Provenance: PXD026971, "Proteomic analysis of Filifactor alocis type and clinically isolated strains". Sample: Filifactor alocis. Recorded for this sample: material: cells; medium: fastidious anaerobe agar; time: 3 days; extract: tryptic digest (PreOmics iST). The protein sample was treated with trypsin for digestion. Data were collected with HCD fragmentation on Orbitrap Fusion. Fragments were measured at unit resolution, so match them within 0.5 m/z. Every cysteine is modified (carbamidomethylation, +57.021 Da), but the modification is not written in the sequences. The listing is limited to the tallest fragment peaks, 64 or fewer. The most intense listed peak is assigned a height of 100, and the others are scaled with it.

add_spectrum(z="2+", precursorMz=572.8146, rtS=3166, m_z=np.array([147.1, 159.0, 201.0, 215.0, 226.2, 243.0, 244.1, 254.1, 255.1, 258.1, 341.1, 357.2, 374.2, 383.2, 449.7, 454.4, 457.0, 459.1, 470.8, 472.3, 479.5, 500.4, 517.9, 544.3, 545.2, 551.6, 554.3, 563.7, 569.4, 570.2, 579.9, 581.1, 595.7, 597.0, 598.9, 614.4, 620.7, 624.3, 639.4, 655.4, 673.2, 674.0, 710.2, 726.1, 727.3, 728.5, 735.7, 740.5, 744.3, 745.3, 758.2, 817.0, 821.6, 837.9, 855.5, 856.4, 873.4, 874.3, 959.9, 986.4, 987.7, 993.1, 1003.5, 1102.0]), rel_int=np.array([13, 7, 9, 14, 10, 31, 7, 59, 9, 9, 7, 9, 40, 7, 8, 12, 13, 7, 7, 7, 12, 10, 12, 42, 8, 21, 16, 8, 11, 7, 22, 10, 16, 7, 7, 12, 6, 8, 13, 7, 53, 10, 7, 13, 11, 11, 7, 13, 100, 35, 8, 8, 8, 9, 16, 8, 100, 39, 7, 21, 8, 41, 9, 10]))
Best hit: GTIEAEGINIK (confidence 0.99)
Share of listed intensity explained: 53%; Protein: Copper amine oxidase domain protein (HMPREF0389_01225, D6GSY8); Location: 473-483; Protein's organism: Filifactor alocis; Neutral mass: 1143.615 Da; Order not fixed by the main ion series: G1-T2, G7-I8, N9-I10
Peak annotations: 147.1 = y1 +K, 374.2 = y3 +NI, 544.3 = y5 +GI, 673.2 = y6 +E, 744.3 = y7 +A, 873.4 = y8 +E, 986.4 = y9 +I, 159.0 = b2 +GT, 472.3 = b5 +IEA, 357.2 = y3-17, 655.4 = y6-18, 855.5 = y8-18, 254.1 = b3-18, 383.2 = b4-18, 563.7 = prec-18^2+, 545.2 = y5 isotope, 674.0 = y6 isotope, 745.3 = y7 isotope, 874.3 = y8 isotope